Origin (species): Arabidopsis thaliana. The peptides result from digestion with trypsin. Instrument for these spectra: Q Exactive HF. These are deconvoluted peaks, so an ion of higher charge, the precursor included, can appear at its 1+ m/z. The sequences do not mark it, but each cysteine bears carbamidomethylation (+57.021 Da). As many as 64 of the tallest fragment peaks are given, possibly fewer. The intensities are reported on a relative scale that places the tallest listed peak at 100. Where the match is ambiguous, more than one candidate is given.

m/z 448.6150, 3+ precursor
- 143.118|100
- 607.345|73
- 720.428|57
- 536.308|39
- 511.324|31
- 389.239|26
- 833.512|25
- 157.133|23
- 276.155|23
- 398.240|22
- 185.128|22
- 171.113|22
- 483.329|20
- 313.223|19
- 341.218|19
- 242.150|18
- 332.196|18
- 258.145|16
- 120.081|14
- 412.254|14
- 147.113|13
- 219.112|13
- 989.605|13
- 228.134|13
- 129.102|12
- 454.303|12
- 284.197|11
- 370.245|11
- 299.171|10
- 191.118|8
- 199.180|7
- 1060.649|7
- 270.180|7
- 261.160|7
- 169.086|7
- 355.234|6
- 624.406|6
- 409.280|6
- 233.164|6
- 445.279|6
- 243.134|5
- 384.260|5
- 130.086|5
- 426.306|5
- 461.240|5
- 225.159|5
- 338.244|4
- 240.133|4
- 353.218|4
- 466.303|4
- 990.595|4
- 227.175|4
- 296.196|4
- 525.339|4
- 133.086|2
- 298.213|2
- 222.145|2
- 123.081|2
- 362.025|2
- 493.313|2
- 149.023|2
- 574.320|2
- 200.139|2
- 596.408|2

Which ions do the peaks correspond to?
147.113 y1 +K, 276.155 y2 +E, 389.239 y3 +L, 536.308 y4 +F, 607.345 y5 +A, 720.428 y6 +L, 833.512 y7 +I, 989.605 y9 +GV, 1060.649 y10 +A, 171.113 b2 +GI, 284.197 b3 +I, 355.234 b4 +A, 412.254 b5 +G, 511.324 b6 +V, 624.406 b7 +I, 129.102 y1-H2O, 130.086 y1-NH3, 258.145 y2-H2O, 493.313 b6-H2O, 143.118 a2, 384.260 a5, 483.329 a6, 157.133 internal IA-CO, 185.128 internal IA, 191.118 internal AF-CO, 199.180 internal II-CO, 219.112 internal AF, 227.175 internal II, 228.134 internal AGV, 233.164 internal FL-CO, 242.150 internal IAG, 243.134 internal LE, 261.160 internal FL, 270.180 internal GVI, 298.213 internal IIA, 332.196 internal LAF, 341.218 internal IAGV, 445.279 internal ILAF, 461.240 internal AFLE, 120.081 imm F

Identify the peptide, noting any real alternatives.
GIIAGVILAFLEK
Confidence: almost certain

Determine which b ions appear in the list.
b2, b3, b4, b5, b6 and b7.